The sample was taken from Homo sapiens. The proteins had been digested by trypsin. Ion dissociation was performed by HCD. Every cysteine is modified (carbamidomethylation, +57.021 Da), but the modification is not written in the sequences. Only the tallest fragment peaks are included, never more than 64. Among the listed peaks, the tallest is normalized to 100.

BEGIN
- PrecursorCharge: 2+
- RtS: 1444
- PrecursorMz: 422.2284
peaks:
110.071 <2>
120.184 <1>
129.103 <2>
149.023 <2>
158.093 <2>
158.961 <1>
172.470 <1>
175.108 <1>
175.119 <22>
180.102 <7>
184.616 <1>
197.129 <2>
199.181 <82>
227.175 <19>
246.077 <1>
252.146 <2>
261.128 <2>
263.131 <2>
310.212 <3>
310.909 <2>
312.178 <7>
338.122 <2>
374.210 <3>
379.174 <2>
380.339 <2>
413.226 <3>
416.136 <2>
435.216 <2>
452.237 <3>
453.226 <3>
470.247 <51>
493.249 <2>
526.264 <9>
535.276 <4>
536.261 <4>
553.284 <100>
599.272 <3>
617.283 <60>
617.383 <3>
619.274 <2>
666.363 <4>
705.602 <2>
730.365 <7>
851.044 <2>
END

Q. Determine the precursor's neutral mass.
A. Subtract 1.00728 from the m/z and multiply the result by 2: 842.442 Da.

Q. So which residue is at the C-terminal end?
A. Arginine, R.

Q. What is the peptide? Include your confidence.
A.
* LIM[Oxidation]GTHR (0.99)

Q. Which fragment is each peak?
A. imm H = 110.071, y1-NH3 = 158.093, y1 = 175.119, a2 = 199.181, b2 = 227.175, int IM[Oxidation] = 261.128, b3-CH4SO = 310.212, y2 = 312.178, b3 = 374.210, y3 = 413.226, y4-H2O = 452.237, y4 = 470.247, y5-CH4SO = 553.284, y5-H2O = 599.272, y5 = 617.283, y6 = 730.365

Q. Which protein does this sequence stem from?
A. Break repair meiotic recombinase recruitment factor 1 (BRME1, Q0VDD7), residues 621 to 627.